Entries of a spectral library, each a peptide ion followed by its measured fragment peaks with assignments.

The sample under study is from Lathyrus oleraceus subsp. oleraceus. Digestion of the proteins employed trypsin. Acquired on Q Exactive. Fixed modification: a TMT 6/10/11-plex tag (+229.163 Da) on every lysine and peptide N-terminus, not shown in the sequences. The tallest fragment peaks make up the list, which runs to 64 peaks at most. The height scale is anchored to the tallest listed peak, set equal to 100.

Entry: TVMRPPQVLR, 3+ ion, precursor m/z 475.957
110.071 = 3%
112.087 = 6% "imm R-NH3"
115.087 = 4%
116.071 = 3%
120.081 = 3%
158.092 = 5% "y1-NH3"
173.150 = 5%
175.119 = 23% "y1"
186.153 = 5%
188.159 = 3%
212.139 = 3%
226.118 = 5%
228.154 = 3%
230.170 = 46% "whole tag"
247.196 = 4%
248.180 = 7%
253.252 = 100%
255.250 = 75%
257.258 = 52%
259.264 = 39%
271.122 = 6%
271.176 = 3% "y2-NH3"
303.223 = 3% "a1"
323.171 = 3% "int(PPQ)"
325.187 = 5% "int(PQV)"
331.217 = 9% "b1"
345.220 = 3%
355.221 = 5% "y6++"
359.215 = 2% "b4++"
376.275 = 12%
386.259 = 4%
402.291 = 5% "a2"
407.745 = 3% "b5++"
422.240 = 3% "int(PPQV)"
423.652 = 2%
430.286 = 20% "b2"
432.312 = 2%
464.783 = 3%
498.304 = 5% "y4-NH3"
515.331 = 2% "y4"
516.368 = 2%
559.433 = 8%
561.326 = 5% "b3"
578.353 = 6%
587.426 = 4%
612.382 = 13% "y5"
635.419 = 6%
636.372 = 3%
661.960 = 3%
672.407 = 3%
692.410 = 3% "y6-NH3"
700.401 = 6% "b4-NH3"
709.433 = 21% "y6"
718.014 = 2%
751.333 = 3%
773.532 = 5%
849.508 = 3%
885.731 = 2%
1011.595 = 12% "a7"
1039.590 = 10% "b7"
1110.666 = 10%
1123.303 = 3%
1424.939 = 12%
1425.854 = 17% "precursor"
Reliability: confident, 99%